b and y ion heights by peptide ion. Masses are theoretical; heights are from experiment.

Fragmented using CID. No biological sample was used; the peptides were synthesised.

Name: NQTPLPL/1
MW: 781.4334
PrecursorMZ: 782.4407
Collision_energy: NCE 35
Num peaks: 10
229.155 21 y2
243.109 8 b2
342.239 5 y3
344.156 20 b3
439.292 100 y4
441.209 4 b4
540.339 24 y5
554.293 91 b5
651.346 25 b6
668.398 4 y6

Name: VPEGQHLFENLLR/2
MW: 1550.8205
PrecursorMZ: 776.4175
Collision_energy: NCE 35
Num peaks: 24
288.203 3 y2
326.171 2 b3
401.287 2 y3
511.251 5 b5
515.330 15 y4
521.296 6 y8++
576.278 3 b10++
613.836 19 y10++
644.373 13 y5
648.310 9 b6
678.357 8 y11++
726.883 100 y12++
761.394 12 b7
791.441 38 y6
904.525 28 y7
908.462 5 b8
1037.505 7 b9
1041.584 32 y8
1151.548 2 b10
1169.643 3 y9
1226.664 16 y10
1264.632 3 b11
1355.707 7 y11
1377.716 5 b12

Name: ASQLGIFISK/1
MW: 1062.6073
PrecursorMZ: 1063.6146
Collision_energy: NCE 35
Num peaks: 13
347.229 6 y3
400.219 7 b4
457.241 14 b5
494.297 100 y4
570.325 33 b6
607.381 13 y5
664.403 68 y6
717.393 68 b7
777.487 48 y7
830.477 47 b8
905.545 15 y8
917.509 22 b9
992.578 5 y9

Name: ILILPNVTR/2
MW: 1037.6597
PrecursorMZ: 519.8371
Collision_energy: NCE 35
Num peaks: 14
227.175 40 b2
276.167 1 y2
293.669 3 y5++
340.259 37 b3
350.211 1 y6++
406.753 8 y7++
453.344 40 b4
463.295 4 y8++
489.278 1 y4
586.331 98 y5
699.415 50 y6
763.508 2 b7
812.499 100 y7
925.583 2 y8

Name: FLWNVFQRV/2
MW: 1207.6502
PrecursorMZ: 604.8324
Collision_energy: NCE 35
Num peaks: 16
261.160 16 b2
274.187 13 y2
275.161 1 y4++
402.246 24 y3
447.239 11 b3
474.756 57 y7++
531.298 6 y8++
546.293 42 b8++
549.314 100 y4
561.282 10 b4
648.383 18 y5
660.350 34 b5
762.426 35 y6
807.419 7 b6
935.477 8 b7
948.505 49 y7

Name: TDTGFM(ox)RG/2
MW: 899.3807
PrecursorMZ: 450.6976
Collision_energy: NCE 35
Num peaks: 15
217.082 52 b2
232.140 8 y2
292.136 2 y5++
318.130 16 b3
342.660 66 y6++
375.151 6 b4
379.176 22 y3
400.174 5 y7++
413.182 12 b7++
522.219 6 b5
526.244 17 y4
583.266 46 y5
669.255 3 b6
684.313 100 y6
799.340 3 y7